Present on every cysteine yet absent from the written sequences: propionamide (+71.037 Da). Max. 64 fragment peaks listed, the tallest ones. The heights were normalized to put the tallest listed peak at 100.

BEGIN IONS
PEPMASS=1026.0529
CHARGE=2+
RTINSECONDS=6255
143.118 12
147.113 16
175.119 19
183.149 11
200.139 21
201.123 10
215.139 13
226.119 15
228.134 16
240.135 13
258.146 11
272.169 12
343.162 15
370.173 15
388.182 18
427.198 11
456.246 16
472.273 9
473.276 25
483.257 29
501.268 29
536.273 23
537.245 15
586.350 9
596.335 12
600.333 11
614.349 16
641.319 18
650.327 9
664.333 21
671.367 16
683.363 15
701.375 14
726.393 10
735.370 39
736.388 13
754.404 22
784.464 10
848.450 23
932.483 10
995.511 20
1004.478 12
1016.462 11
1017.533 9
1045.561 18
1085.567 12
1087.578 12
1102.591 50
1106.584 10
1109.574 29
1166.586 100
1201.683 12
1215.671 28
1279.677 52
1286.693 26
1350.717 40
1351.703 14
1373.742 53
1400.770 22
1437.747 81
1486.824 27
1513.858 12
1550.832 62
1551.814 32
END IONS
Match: AATSGILSALGNFLAQM[+15.9949]IEK
Assignment confidence: confident, 99%
Molecular formula: C90H151N23O29S | Monoisotopic mass: 2050.0769 Da | Precursor mass error: +7.0 ppm | Bond coverage: 13 of 19 | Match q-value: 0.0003 | Species: Homo sapiens | Order taken from the database: A1-G5, M17-E19
Ion assignments: y1 (147.11) | internal-LS (201.12) | b3-H2O (226.12) | y2-H2O (258.15) | b5-H2O (370.17) | b5 (388.18) | y4-CH4SO (472.27) | b6-H2O (483.26) | b6 (501.27) | y4 (536.27) | b7-H2O (596.34) | y5-CH4SO (600.33) | b7 (614.35) | y5 (664.33) | y6-CH4SO (671.37) | b8-H2O (683.36) | b8 (701.38) | y6 (735.37) | b9-H2O (754.40) | y7 (848.45) | y8 (995.51) | p-NH3 2+ (1017.53) | y9-CH4SO (1045.56) | y10-CH4SO (1102.59) | y9 (1109.57) | y10 (1166.59) | y11-CH4SO (1215.67) | y11 (1279.68) | y12 (1350.72) | y13-CH4SO (1373.74) | y13 (1437.75) | y14-CH4SO (1486.82) | y14 (1550.83)

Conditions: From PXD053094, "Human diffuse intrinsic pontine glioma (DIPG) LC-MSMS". The sample material stems from Homo sapiens. The proteins had been digested by trypsin. Mass spectrometer: Q Exactive HF. Fragmentation method: HCD.